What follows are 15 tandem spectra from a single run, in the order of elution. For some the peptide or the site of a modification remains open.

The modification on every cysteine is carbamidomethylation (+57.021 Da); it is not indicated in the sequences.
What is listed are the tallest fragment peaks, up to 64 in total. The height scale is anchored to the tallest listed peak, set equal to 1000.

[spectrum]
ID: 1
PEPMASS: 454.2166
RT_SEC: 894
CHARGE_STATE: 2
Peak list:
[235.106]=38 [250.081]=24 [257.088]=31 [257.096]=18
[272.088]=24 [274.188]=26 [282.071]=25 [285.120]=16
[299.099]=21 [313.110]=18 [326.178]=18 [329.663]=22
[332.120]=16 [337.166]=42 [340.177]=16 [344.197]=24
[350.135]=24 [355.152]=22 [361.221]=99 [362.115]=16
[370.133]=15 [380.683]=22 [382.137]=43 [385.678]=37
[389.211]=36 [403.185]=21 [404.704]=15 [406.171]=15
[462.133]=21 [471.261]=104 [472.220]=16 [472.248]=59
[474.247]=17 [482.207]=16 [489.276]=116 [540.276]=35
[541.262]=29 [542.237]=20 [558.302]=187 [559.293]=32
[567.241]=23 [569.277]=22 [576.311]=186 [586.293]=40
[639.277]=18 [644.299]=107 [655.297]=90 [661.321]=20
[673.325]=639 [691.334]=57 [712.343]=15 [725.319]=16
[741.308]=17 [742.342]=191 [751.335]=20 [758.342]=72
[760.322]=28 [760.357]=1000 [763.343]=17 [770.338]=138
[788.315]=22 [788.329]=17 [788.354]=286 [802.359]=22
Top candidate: FSDS(-18.01)QSVR
Confidence: 0.70
Lower-ranked matches: FSD(-18.01)SQSVR (0.15)
The doubt is over which residue is modified.
Source protein: TonB-dependent receptor (CCNA_00210, A0A0H3C4Q2)
Location: 399-406
Ions assigned (best match): 235.106 (b2) | 272.088 (internal-SDS(-18.01)) | 274.188 (y2) | 285.120 (internal-S(-18.01)QS) | 332.120 (b3-H2O) | 337.166 (y6++) | 344.197 (y3-NH3) | 350.135 (b3) | 361.221 (y3) | 380.683 (y7++) | 471.261 (y4-H2O) | 472.248 (y4-NH3) | 489.276 (y4) | 558.302 (y5) | 673.325 (y6) | 742.342 (y7-H2O) | 760.357 (y7)

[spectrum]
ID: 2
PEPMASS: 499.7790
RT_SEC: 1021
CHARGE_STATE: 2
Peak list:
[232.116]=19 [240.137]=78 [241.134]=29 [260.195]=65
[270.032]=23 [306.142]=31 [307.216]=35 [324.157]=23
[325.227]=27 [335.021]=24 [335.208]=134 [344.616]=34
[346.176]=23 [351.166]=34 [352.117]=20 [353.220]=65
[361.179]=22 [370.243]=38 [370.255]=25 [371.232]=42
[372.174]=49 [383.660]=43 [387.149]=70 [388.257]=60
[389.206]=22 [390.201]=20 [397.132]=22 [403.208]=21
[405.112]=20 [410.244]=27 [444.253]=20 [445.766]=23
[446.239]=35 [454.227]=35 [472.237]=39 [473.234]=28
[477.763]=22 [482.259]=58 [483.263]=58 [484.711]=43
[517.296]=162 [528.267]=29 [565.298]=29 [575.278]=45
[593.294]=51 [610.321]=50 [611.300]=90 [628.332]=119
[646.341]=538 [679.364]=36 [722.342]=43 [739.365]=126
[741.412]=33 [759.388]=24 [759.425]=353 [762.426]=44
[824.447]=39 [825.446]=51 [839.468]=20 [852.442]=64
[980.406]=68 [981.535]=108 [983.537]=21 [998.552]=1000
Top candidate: (-18.01)-EKLEEQIK
Confidence: 0.70
Lower-ranked matches: something unlisted (0.30)
Ions assigned: 240.137 (b2) | 260.195 (y2) | 325.227 (a3) | 335.208 (b3-H2O) | 353.220 (b3) | 361.179 (b6-H2O++) | 370.243 (y3-H2O) | 371.232 (y3-NH3) | 372.174 (internal-LEE) | 387.149 (internal-EEQ) | 388.257 (y3) | 482.259 (b4) | 517.296 (y4) | 593.294 (b5-H2O) | 611.300 (b5) | 628.332 (y5-H2O) | 646.341 (y5) | 722.342 (b6-NH3) | 739.365 (b6) | 741.412 (y6-H2O) | 759.425 (y6) | 824.447 (a7) | 852.442 (b7) | 998.552 (precursor)

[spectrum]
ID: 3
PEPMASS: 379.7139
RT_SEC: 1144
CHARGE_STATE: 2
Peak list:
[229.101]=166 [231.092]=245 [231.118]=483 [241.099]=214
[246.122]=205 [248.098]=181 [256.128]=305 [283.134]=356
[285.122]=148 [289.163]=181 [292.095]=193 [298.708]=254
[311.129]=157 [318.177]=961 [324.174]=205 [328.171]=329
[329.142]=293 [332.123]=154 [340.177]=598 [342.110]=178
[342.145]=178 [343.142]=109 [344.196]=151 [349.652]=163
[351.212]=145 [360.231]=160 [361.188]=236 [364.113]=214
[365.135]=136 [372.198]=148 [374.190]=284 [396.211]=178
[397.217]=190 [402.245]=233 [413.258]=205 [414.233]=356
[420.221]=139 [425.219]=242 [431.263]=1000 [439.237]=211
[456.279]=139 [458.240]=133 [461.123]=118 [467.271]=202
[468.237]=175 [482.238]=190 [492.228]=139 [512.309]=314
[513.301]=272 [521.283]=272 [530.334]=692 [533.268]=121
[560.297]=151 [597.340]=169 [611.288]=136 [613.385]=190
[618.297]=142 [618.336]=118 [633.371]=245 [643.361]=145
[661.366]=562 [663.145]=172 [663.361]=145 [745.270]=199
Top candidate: PMVINGK
Confidence: 0.90
Source protein: Dihydrolipoyllysine-residue succinyltransferase component of 2-oxoglutarate dehydrogenase complex (sucB, A0A0H3C529)
Location: 352-358
Ions assigned: 229.101 (b2) | 318.177 (y3) | 328.171 (b3) | 414.233 (y4-NH3) | 431.263 (y4) | 513.301 (y5-NH3) | 530.334 (y5) | 661.366 (y6)

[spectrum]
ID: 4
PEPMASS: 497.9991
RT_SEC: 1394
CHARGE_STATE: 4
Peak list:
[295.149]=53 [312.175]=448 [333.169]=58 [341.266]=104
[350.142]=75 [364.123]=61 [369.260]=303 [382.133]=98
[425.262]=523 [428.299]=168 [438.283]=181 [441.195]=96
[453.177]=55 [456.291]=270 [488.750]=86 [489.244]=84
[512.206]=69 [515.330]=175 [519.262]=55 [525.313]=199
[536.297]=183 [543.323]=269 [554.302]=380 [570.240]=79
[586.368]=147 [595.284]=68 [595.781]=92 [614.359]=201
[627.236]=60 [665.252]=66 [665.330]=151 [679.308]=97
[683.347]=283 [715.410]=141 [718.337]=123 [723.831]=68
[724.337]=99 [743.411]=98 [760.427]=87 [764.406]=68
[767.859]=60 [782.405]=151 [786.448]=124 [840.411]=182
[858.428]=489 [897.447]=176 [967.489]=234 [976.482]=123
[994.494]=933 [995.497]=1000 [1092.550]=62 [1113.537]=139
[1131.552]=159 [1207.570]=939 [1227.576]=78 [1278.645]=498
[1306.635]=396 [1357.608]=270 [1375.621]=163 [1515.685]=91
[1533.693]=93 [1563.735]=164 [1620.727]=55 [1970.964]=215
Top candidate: RVLSSAEDHPDVEELHR
Confidence: 0.99
Source protein: Ferric uptake regulation protein (fur, A0A0H3C2M1)
Location: 24-40
Ions assigned: 295.149 (y2-NH3) | 312.175 (y2) | 333.169 (y5-H2O++) | 341.266 (a3) | 350.142 (internal-DHP) | 364.123 (internal-EDH-H2O) | 369.260 (b3) | 382.133 (internal-EDH) | 425.262 (y3) | 428.299 (a4) | 438.283 (b4-H2O) | 441.195 (internal-PDVE) | 456.291 (b4) | 488.750 (y8-H2O++) | 489.244 (b9-H2O++) | 515.330 (a5) | 525.313 (b5-H2O) | 536.297 (y4-H2O) | 543.323 (b5) | 554.302 (y4) | 570.240 (internal-PDVEE) | 586.368 (a6) | 595.284 (b11-H2O++) | 595.781 (b11-NH3++) | 614.359 (b6) | 665.330 (y5-H2O) | 679.308 (y11-H2O++) | 683.347 (y5) | 715.410 (a7) | 718.337 (b13++) | 723.831 (y12++) | 724.337 (y12++ isotope) | 743.411 (b7) | 764.406 (y6-H2O) | 782.405 (y6) | 840.411 (b8-H2O) | 858.428 (b8) | 897.447 (y7) | 967.489 (a9) | 976.482 (y8-H2O) | 994.494 (y8) | 995.497 (b9) | 1092.550 (b10) | 1113.537 (y9-H2O) | 1131.552 (y9) | 1207.570 (b11) | 1278.645 (a12) | 1306.635 (b12) | 1357.608 (y11-H2O) | 1375.621 (y11) | 1515.685 (y13-H2O) | 1533.693 (y13) | 1620.727 (y14)

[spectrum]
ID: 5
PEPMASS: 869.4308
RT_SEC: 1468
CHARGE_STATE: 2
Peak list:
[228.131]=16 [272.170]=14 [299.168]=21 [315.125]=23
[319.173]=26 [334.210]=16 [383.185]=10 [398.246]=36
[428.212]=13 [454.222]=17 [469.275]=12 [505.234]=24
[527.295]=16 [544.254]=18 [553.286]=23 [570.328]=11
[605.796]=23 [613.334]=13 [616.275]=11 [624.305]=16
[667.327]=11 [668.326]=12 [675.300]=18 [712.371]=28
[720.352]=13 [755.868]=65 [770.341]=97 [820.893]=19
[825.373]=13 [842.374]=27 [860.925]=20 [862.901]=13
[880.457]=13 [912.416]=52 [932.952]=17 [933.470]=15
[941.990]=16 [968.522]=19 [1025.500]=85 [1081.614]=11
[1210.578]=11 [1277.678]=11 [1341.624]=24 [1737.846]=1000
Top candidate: VQAVEN(+0.98)ALAAHQADSGR
Confidence: 0.25
Lower-ranked matches: VQAVENALAAHQADSGR isolated at M+1 (0.05); something unlisted (0.70)
The 1 Da shift has two readings: isotope or deamidation.
Ions assigned (best match): 228.131 (b2) | 299.168 (b3) | 319.173 (y3) | 398.246 (b4) | 428.212 (internal-QAVE) | 505.234 (y5) | 553.286 (b11++) | 616.275 (y6-NH3) | 624.305 (b6-H2O) | 720.352 (y14++) | 755.868 (y15++) | 770.341 (y7) | 860.925 (precursor-NH3++) | 880.457 (b9-NH3) | 912.416 (y9) | 968.522 (b10) | 1025.500 (y10) | 1737.846 (precursor)

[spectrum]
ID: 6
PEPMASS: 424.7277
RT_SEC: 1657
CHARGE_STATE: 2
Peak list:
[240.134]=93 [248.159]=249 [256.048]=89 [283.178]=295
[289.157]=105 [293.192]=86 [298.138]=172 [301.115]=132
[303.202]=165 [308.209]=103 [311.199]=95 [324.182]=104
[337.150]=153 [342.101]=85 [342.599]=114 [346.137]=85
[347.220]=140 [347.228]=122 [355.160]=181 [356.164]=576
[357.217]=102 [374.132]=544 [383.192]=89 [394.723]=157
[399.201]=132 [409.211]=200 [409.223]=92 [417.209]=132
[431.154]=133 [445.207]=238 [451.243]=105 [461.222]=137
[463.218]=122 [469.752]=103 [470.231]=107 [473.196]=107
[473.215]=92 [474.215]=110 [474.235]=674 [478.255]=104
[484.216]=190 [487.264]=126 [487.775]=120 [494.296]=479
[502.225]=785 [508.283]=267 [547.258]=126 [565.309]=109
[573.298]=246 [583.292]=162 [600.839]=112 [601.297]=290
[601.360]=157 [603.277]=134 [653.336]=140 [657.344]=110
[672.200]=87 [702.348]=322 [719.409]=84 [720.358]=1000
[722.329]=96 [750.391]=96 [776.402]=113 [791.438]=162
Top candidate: GVT(-18.01)DFVTK
Confidence: 0.50
Lower-ranked matches: GVTD(-18.01)FVTK (0.40)
The doubt is over which residue is modified.
Source protein: Phosphatidylglycerophosphate synthase (CCNA_01217, A0A0H3C8X4)
Location: 159-166
Ions assigned (best match): 240.134 (b3) | 248.159 (y2) | 298.138 (internal-VT(-18.01)D) | 337.150 (b4-H2O) | 346.137 (internal-T(-18.01)DF) | 347.228 (y3) | 355.160 (b4) | 445.207 (internal-VT(-18.01)DF) | 463.218 (internal-DFVT) | 474.235 (a5) | 484.216 (b5-H2O) | 494.296 (y4) | 502.225 (b5) | 573.298 (a6) | 583.292 (b6-H2O) | 601.297 (b6) | 702.348 (b7)

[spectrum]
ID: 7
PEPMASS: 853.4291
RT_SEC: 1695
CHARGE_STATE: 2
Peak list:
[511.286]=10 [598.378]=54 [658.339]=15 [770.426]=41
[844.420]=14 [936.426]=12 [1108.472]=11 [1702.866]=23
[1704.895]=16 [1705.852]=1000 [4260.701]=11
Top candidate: SQVTLEYDGN(+0.98)GRPLR
Confidence: 0.60
Lower-ranked matches: something unlisted (0.40)
Ions assigned: 511.286 (b5-H2O) | 598.378 (y5) | 658.339 (b6) | 770.426 (y7) | 844.420 (precursor-H2O++) | 936.426 (b8) | 1108.472 (b10) | 1705.852 (precursor)

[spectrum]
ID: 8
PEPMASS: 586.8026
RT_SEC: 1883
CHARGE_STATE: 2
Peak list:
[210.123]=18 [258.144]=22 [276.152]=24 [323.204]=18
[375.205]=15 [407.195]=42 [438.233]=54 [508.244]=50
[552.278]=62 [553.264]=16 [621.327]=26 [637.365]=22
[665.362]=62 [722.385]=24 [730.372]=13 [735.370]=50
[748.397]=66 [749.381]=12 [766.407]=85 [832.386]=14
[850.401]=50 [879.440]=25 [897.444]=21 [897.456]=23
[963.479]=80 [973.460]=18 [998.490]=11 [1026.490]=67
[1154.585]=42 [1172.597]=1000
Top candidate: no reliable match

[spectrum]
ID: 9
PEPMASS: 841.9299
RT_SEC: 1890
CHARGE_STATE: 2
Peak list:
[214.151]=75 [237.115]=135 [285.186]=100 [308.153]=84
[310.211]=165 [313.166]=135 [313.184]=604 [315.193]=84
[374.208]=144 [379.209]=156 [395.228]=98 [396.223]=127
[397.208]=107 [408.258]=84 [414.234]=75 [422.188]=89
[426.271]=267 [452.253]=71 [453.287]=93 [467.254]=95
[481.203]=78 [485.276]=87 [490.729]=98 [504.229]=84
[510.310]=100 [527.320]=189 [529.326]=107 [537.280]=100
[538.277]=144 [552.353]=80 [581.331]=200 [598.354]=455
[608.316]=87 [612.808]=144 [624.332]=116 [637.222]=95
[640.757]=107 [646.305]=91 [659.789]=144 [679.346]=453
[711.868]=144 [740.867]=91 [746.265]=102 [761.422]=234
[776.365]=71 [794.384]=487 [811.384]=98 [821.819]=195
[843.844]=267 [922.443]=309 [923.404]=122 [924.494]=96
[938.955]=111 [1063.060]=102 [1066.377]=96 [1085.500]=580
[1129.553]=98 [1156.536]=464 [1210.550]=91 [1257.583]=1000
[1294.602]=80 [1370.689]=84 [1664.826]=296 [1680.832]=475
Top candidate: IAQLTAYQN(+0.98)AAYAQR
Confidence: 0.98
Source protein: 2-oxoacid ferredoxin oxidoreductase Vor (vor, A0A0H3CCR2)
Location: 945-959
Ions assigned: 313.184 (b3) | 374.208 (y3) | 408.258 (b4-H2O) | 414.234 (internal-AQLT) | 426.271 (b4) | 527.320 (b5) | 537.280 (y4) | 581.331 (b6-NH3) | 598.354 (b6) | 608.316 (y5) | 679.346 (y6) | 740.867 (y13-H2O++) | 761.422 (b7) | 794.384 (y7) | 922.443 (y8) | 1085.500 (y9) | 1129.553 (b11-NH3) | 1156.536 (y10) | 1257.583 (y11) | 1370.689 (y12)

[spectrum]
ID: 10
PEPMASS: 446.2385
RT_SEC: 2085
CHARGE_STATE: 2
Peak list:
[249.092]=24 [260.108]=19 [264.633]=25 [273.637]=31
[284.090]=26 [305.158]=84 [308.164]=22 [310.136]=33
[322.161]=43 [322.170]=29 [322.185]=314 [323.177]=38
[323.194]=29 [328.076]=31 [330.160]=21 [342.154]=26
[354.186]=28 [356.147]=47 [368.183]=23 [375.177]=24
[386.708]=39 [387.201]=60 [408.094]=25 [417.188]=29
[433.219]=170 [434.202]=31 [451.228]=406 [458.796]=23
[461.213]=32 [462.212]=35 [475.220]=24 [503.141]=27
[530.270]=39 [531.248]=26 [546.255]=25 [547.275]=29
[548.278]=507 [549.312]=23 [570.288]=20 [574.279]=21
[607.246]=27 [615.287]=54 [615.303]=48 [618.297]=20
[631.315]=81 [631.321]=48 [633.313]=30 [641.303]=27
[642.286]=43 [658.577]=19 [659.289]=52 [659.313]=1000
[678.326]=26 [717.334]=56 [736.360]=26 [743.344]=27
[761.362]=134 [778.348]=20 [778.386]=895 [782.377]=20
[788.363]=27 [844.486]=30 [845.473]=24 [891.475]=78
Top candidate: LFT(-18.01)PEFR
Confidence: 0.90
Source protein: ATP-dependent clp protease ATP-binding subunit ClpA (clpA, A0A0H3C9D6)
Location: 647-653
Ions assigned: 305.158 (y2-NH3) | 310.136 (internal-T(-18.01)PE) | 322.185 (y2) | 433.219 (y3-H2O) | 434.202 (y3-NH3) | 451.228 (y3) | 530.270 (y4-H2O) | 531.248 (y4-NH3) | 548.278 (y4) | 570.288 (b5) | 631.321 (y5) | 761.362 (y6-NH3) | 778.386 (y6)

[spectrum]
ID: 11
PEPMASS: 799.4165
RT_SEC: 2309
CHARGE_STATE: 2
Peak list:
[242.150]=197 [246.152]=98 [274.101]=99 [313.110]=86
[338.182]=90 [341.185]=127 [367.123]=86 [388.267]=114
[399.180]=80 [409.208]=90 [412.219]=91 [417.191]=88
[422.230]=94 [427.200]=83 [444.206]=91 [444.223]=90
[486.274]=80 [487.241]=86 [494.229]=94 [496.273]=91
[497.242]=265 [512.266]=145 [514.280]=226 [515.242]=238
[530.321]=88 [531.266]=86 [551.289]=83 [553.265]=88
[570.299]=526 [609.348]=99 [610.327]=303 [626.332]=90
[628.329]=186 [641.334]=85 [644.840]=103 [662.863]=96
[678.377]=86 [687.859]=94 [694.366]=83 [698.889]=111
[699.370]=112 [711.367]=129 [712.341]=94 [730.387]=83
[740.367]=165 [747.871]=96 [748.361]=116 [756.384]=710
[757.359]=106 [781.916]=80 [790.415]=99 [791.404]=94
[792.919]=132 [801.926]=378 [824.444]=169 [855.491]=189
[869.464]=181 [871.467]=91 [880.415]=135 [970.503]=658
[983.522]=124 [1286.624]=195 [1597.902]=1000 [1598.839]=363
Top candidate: LAGADSITIWGTGT(-18.01)PR
Confidence: 0.25
Lower-ranked matches: LAGADSITIWGT(-18.01)GTPR (0.10); something unlisted (0.65)
The doubt is over which residue is modified.
Ions assigned (best match): 242.150 (b3) | 274.101 (internal-ADS) | 338.182 (y3-NH3) | 497.242 (b6-H2O) | 515.242 (b6) | 553.265 (y6-NH3) | 570.299 (y6) | 610.327 (b7-H2O) | 628.329 (b7) | 711.367 (b8-H2O) | 756.384 (y7) | 790.415 (precursor-H2O++) | 824.444 (b9-H2O) | 869.464 (y8) | 970.503 (y9)

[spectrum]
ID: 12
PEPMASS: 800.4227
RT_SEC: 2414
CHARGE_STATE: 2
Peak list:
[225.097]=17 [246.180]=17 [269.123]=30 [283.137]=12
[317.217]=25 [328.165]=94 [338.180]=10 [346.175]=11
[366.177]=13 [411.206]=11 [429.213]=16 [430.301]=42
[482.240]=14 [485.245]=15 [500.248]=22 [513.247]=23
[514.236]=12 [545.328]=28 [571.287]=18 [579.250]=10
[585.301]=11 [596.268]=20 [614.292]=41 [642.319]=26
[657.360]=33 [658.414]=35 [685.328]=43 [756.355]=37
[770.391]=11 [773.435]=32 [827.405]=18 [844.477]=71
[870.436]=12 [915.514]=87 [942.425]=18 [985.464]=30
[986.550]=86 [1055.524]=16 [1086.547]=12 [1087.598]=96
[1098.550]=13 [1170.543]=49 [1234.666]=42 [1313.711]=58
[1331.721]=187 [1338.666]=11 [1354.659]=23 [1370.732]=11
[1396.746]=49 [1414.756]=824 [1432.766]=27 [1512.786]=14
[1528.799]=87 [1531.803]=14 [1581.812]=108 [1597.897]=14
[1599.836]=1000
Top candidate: ANT(-18.01)PFTAAADIDLAVK
Confidence: 0.85
Lower-ranked matches: something unlisted (0.15)
Source protein: S-layer protein (rsaA, P35828)
Location: 178-193
Ions assigned: 246.180 (y2) | 269.123 (b3) | 317.217 (y3) | 328.165 (internal-T(-18.01)PF) | 338.180 (a4) | 346.175 (internal-PFT) | 366.177 (b4) | 429.213 (internal-T(-18.01)PFT) | 430.301 (y4) | 513.247 (b5) | 545.328 (y5) | 614.292 (b6) | 657.360 (y13-H2O++) | 658.414 (y6) | 685.328 (b7) | 773.435 (y7) | 827.405 (b9) | 844.477 (y8) | 915.514 (y9) | 942.425 (b10) | 986.550 (y10) | 1055.524 (b11) | 1087.598 (y11) | 1170.543 (b12) | 1234.666 (y12) | 1313.711 (y13-H2O) | 1331.721 (y13) | 1354.659 (b14) | 1396.746 (y14-H2O) | 1414.756 (y14) | 1528.799 (y15) | 1599.836 (precursor)

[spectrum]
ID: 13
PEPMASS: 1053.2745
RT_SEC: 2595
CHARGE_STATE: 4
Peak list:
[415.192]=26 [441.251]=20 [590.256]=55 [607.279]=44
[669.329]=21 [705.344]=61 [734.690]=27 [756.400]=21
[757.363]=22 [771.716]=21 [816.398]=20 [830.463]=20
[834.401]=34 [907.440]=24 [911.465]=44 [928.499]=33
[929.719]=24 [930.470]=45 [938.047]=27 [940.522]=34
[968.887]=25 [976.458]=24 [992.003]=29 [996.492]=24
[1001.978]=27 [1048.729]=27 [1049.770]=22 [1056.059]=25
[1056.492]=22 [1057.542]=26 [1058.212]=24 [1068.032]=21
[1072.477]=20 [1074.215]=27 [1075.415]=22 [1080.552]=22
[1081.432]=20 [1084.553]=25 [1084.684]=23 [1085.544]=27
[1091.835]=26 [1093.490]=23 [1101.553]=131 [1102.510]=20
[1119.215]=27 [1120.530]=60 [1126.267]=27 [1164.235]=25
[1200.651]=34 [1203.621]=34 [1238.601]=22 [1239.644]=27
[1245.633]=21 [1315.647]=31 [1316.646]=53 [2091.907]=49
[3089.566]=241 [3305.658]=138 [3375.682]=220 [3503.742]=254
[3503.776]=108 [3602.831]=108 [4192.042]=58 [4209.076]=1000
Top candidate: LDYSQVQASQPFLTVGYIPMHPGPDGIRPAPMEPGDVTK isolated at M+1
Confidence: 0.30
Lower-ranked matches: something unlisted (0.70)
Ions assigned: 415.192 (internal-QASQ) | 590.256 (b5-NH3) | 607.279 (b5) | 816.398 (b7-H2O) | 834.401 (b7) | 911.465 (y26+++) | 1102.510 (b10-H2O) | 1120.530 (b10) | 3089.566 (y29) | 3375.682 (y32) | 3503.742 (y33) | 3602.831 (y34) | 4209.076 (precursor)

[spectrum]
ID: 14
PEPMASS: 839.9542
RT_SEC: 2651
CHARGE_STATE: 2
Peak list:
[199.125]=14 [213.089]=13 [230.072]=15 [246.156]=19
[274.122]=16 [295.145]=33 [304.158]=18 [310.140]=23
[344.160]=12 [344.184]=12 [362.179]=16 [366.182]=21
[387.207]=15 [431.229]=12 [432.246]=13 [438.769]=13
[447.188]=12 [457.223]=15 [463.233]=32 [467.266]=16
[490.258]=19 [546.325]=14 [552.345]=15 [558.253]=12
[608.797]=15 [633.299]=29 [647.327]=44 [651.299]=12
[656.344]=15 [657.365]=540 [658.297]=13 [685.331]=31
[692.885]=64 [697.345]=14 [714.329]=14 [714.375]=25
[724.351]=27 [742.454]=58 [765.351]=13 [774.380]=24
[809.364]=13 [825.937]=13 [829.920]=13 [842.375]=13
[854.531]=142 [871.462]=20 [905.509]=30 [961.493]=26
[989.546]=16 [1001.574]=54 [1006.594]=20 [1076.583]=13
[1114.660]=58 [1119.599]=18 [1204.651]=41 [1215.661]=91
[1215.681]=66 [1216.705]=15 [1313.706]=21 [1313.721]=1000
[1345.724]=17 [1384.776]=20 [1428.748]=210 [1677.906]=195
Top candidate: FFAPPDVYGANLVLR
Confidence: 0.65
Lower-ranked matches: something unlisted (0.35)
Ions assigned: 213.089 (internal-PD) | 295.145 (b2) | 310.140 (internal-PPD) | 366.182 (b3) | 463.233 (b4) | 657.365 (y12++) | 692.885 (y13++) | 742.454 (y7) | 774.380 (b7) | 905.509 (y8) | 1119.599 (y10) | 1313.721 (y12) | 1384.776 (y13)

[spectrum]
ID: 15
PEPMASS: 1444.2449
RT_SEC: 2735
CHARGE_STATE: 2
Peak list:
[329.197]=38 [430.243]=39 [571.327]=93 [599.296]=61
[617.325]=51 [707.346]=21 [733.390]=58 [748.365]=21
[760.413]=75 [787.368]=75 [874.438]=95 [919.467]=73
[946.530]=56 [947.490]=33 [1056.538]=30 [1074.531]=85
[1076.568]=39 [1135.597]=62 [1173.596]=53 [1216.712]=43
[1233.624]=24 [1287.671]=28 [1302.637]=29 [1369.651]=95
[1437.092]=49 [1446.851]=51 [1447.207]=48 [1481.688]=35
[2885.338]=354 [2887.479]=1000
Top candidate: ATTETLMGLGVVPVVNENDTVVTEEIR isolated at M+1
Confidence: 0.60
Lower-ranked matches: something unlisted (0.40)
Ions assigned: 599.296 (b6-H2O) | 617.325 (b6) | 748.365 (b7) | 787.368 (b8-H2O) | 946.530 (y8) | 947.490 (y17-H2O++) | 1056.538 (b11-H2O) | 1074.531 (b11) | 1135.597 (y21++) | 1173.596 (b12)

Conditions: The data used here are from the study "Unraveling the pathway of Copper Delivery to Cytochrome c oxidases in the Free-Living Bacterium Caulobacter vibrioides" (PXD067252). organism=Caulobacter vibrioides NA1000. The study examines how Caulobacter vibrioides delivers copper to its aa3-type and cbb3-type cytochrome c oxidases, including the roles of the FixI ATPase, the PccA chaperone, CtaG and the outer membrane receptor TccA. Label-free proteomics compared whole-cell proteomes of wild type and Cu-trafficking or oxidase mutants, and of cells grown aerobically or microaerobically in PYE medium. Sample details: strain: NA1000; material: whole cells. Enzyme used for proteolysis: trypsin. Acquisition instrument: timsTOF Pro.